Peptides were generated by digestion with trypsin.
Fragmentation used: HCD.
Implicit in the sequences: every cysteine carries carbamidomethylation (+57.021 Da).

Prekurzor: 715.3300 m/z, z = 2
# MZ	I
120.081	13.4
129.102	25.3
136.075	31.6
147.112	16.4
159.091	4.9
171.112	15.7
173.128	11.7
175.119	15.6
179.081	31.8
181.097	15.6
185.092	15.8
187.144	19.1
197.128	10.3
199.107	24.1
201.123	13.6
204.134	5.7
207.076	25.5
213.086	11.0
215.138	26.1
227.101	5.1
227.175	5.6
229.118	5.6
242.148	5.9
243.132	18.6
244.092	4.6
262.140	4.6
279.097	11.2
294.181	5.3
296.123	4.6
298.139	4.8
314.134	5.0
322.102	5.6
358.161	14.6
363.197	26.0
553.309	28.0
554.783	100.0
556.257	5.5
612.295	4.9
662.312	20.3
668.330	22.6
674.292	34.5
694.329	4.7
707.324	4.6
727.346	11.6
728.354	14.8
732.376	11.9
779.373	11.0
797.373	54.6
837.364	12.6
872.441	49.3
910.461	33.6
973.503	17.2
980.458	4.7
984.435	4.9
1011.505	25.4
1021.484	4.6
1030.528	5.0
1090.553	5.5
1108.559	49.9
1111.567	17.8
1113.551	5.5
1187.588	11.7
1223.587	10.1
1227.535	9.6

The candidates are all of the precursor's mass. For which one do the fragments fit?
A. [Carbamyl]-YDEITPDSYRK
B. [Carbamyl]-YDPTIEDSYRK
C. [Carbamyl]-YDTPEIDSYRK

It's B: [Carbamyl]-YDPTIEDSYRK. b and y ions matched: 9 for A, 12 for B and 10 for C.

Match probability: 0.99
Peak assignments: y9^2 (554.783), y6 (797.373), y9 (1108.559), y7 (910.461), a1 (179.081), immonium Y (136.075), y4 (553.309), TI internal (215.138), b1 (207.076), y8 (1011.505), y1-18 (129.102), PT internal (199.107), y5 (668.330), TI-28 internal (187.144), IE internal (243.132), y1 (147.112), DP-28 internal (185.092), PT-28 internal (171.112), PT-18 internal (181.097), IED internal (358.161), DP internal (213.086), y6-18 (779.373), TI-18 internal (197.128), y10 (1223.587), b2 (322.102), y9-18 (1090.553), PTIED internal (556.257), DPT internal (314.134), y10^2 (612.295), DPT-18 internal (296.123)